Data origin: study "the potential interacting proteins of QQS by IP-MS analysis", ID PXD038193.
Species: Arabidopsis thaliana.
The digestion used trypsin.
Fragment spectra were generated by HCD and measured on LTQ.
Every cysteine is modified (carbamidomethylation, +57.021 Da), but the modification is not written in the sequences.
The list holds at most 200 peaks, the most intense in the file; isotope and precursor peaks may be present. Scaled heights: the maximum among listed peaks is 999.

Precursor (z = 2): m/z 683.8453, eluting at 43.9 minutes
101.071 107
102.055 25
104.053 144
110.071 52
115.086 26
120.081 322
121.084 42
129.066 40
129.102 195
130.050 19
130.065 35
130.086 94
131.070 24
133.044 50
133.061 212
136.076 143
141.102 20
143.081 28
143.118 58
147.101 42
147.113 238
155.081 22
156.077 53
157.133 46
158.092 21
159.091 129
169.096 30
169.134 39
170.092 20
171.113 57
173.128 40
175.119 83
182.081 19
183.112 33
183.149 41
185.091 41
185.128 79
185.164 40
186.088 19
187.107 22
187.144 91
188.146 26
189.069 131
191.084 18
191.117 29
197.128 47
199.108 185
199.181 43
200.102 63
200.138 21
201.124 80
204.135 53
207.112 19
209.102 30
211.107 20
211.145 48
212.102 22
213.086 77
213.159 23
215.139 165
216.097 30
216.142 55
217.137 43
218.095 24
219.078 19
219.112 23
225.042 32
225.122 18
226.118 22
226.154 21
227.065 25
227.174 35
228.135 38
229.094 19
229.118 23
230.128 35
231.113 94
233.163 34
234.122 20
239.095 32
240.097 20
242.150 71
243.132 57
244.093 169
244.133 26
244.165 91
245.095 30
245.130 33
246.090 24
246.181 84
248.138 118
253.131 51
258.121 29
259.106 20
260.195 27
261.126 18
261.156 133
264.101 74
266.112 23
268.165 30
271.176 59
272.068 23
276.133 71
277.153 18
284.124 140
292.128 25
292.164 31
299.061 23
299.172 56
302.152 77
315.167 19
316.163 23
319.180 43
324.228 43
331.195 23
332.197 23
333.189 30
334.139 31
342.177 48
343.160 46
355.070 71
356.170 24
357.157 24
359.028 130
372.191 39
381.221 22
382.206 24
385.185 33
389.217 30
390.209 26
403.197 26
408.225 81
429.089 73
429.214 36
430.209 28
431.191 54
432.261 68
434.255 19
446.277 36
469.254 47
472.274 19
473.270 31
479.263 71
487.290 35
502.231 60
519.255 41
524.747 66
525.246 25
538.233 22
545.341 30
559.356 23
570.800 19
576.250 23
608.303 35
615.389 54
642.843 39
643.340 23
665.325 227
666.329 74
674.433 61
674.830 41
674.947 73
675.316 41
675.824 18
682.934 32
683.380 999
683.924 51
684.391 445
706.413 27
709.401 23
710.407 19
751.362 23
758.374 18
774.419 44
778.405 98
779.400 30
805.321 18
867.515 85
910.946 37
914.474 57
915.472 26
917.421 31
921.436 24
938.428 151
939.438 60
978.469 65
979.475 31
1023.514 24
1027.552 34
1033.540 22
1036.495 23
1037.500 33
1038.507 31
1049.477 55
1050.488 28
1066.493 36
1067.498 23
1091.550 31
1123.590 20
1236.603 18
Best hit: QFLGM[Oxidation]NDLWVK, 99%
Monoisotopic mass: 1365.6751 Da; Bond coverage: 7 of 10; Neutral mass: 1365.676 Da
Peak assignments:
- a1, 101.071
- imm(M), 104.053
- imm(F), 120.081
- imm(F) M+1, 121.084
- y1-H2O, 129.102
- y1-NH3, 130.086
- y1, 147.113
- imm(W), 159.091
- y2, 246.181
- a2, 248.138
- b2-H2O, 258.121
- b2-NH3, 259.106
- b2, 276.133
- int NDL, 343.160
- b3-NH3, 372.191
- b3, 389.217
- b4-NH3, 429.214
- y3, 432.261
- y4, 545.341
- b5-NH3, 576.250
- precursor-H2O^2, 674.830
- y6, 774.419
- b7-NH3, 805.321
- y8-CH4SO, 914.474
- y8-CH4SO M+1, 915.472
- b8-H2O, 917.421
- y8, 978.469
- y8 M+1, 979.475
- y9-CH4SO, 1027.552
- y9, 1091.550